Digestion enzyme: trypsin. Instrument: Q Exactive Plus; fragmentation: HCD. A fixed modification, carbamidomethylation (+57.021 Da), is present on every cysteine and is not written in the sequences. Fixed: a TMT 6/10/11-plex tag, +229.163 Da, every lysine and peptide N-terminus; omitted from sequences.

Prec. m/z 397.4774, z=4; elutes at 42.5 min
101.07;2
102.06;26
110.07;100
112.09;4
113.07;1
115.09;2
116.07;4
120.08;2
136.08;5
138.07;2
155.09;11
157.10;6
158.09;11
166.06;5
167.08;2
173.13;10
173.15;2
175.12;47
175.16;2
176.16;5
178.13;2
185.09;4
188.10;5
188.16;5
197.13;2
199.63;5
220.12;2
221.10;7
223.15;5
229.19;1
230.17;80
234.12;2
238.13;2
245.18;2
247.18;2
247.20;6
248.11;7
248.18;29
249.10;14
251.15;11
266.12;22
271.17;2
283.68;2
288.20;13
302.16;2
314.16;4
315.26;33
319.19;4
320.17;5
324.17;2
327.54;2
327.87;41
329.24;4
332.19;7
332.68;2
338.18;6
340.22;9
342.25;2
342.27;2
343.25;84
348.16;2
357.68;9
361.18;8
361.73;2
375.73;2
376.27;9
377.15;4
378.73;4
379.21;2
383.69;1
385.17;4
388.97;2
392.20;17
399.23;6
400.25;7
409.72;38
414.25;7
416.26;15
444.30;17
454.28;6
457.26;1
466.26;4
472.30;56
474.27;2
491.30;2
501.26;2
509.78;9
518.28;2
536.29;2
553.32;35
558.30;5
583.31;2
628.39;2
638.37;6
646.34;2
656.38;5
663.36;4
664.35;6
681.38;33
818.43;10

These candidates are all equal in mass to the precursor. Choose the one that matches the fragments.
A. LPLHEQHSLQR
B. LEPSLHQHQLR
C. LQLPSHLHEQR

Select B (LEPSLHQHQLR). Matches among the b and y ions: 3 for A, 13 for B and 2 for C.

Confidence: very high, 99%
Peaks accounted for: {"101.07": "Q immonium", "102.06": "E immonium", "110.07": "H immonium", "112.09": "R-NH3 immonium", "157.10": "int. PS-CO", "158.09": "y1-NH3", "167.08": "int. PS-H2O", "175.12": "y1", "185.09": "int. PS", "223.15": "int. LH-CO", "230.17": "tag ion", "238.13": "int. HQ-CO", "251.15": "int. LH", "266.12": "int. HQ", "271.17": "y2-NH3", "288.20": "y2", "315.26": "a1", "320.17": "int. SLH-H2O", "332.68": "y5-NH3++", "338.18": "int. SLH", "343.25": "b1", "379.21": "int. LHQ", "399.23": "y3-NH3", "409.72": "y6++", "416.26": "y3", "444.30": "a2", "454.28": "b2-H2O", "466.26": "y7++", "472.30": "b2", "501.26": "y8-NH3++", "509.78": "y8++", "536.29": "y4-NH3", "553.32": "y4", "558.30": "y9++", "628.39": "a4", "638.37": "b4-H2O", "656.38": "b4", "664.35": "y5-NH3", "681.38": "y5", "818.43": "y6"}